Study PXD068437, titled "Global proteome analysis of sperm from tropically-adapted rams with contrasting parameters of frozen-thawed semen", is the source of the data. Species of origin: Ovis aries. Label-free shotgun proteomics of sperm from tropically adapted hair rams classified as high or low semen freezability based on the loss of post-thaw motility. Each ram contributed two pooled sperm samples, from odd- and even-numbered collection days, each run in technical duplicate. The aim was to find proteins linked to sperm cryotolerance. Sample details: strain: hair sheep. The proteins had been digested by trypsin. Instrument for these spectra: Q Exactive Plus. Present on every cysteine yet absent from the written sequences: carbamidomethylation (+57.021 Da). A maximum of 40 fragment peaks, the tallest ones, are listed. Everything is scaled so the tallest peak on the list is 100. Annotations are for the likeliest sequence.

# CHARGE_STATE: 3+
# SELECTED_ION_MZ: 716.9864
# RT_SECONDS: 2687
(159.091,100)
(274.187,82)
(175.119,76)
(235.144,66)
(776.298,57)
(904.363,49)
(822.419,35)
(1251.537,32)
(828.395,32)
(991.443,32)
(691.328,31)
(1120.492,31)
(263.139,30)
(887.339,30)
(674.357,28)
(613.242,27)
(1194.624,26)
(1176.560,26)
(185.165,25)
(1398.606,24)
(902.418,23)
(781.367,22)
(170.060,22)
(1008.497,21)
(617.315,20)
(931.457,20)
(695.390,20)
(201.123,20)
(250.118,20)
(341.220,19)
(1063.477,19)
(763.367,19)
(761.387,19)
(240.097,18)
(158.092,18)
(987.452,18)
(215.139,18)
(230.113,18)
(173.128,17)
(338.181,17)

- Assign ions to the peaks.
  y1: 175.119
y2: 274.187
y6: 691.328
y7: 828.395
y9: 1120.492
y10: 1251.537
y11: 1398.606
b2: 263.139
y1-NH3: 158.092
y4-NH3++: 230.113
a2: 235.144

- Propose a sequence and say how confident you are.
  {"VYMTQQFMEYHTNSDVR": "firm"}

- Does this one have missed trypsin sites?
  Zero missed sites.

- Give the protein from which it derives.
  Uncharacterized protein (LOC101117846, A0AC11CUK2), residues 656 to 672; it is shared, with other genes numbering 1.

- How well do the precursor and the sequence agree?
  m/z (calc) = 716.9874; error = -1.4 ppm.